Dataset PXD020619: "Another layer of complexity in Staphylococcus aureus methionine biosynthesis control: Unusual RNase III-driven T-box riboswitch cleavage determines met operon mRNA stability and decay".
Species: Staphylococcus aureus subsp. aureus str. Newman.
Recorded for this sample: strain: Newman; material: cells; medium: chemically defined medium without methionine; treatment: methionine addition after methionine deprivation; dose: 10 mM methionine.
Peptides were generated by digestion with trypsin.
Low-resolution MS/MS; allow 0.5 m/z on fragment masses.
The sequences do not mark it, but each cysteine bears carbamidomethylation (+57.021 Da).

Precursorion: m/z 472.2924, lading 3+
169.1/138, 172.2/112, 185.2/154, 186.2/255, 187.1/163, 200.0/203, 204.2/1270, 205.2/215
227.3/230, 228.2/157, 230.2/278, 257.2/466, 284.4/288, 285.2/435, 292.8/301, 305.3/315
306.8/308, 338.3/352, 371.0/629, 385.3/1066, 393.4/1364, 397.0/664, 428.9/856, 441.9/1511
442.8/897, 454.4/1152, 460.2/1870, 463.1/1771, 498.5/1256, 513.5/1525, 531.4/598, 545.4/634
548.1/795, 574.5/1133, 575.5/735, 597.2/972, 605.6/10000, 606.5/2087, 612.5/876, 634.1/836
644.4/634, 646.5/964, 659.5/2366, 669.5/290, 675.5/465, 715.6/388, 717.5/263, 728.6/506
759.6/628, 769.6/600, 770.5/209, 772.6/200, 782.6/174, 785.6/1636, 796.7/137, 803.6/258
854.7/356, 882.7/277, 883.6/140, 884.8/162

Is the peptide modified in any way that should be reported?
No modifications to list.

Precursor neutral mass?
1413.855 Da, found by subtracting 1.00728 from the m/z and multiplying the difference by 3.

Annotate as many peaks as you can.
305.3 y3; 574.5 y6; 675.5 y7; 338.3 y7++; 803.6 y9; 513.5 b5; 612.5 b6; 669.5 b7; 371.0 b8++; 785.6 y9-H2O; 393.4 y9-H2O++

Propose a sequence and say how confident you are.
TKLAVVGATGLVGTK (secure)

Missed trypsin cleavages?
The sequence shows 1: after K2.